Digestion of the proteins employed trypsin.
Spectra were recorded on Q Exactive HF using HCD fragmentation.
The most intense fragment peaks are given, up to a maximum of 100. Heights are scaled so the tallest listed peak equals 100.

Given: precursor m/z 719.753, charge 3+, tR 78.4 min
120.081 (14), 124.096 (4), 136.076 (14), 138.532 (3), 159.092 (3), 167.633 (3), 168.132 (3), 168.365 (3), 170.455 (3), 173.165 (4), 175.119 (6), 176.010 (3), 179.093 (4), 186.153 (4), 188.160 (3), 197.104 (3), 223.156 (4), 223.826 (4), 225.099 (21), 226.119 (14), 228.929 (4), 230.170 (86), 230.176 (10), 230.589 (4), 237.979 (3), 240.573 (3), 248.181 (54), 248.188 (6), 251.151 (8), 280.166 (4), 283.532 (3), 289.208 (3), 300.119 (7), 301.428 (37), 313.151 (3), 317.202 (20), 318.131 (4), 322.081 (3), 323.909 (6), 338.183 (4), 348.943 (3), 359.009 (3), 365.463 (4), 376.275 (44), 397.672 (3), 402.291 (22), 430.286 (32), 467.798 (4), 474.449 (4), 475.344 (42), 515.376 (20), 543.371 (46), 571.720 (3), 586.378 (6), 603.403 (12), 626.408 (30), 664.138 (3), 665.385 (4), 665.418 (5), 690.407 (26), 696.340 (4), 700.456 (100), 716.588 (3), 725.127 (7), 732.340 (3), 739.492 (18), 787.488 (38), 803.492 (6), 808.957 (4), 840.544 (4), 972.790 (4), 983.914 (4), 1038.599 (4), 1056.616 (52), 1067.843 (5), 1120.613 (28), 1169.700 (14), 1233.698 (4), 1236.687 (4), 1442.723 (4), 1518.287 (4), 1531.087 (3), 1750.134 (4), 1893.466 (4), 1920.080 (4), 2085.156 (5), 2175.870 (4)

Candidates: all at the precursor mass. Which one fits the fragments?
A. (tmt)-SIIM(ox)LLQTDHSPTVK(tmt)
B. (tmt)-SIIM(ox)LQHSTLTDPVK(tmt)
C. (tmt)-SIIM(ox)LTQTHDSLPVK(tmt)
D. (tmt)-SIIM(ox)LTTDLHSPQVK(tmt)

D

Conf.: 99%
Peak labels:
700.456,y4+
230.170,cleaved tag
1056.616,b8-CH4SO+
543.371,b3+
376.275,y1+
475.344,y2+
787.488,y5+
430.286,b2+
626.408,b4-CH4SO+
1120.613,b8+
690.407,b4+
402.291,a2+
225.099,int HS
317.202,b1+
515.376,a3+
739.492,b5-CH4SO+
226.119,int PQ
1169.700,b9-CH4SO+
603.403,y3+
251.151,int LH
300.119,int TTD-H2O
586.378,y3-NH3+
803.492,b5+
223.156,int LH-CO
840.544,b6-CH4SO+
1236.687,y9-NH3+
318.131,int TTD
338.183,int LHS
1233.698,b9+
197.104,int HS-CO
289.208,a1+
313.151,int SPQ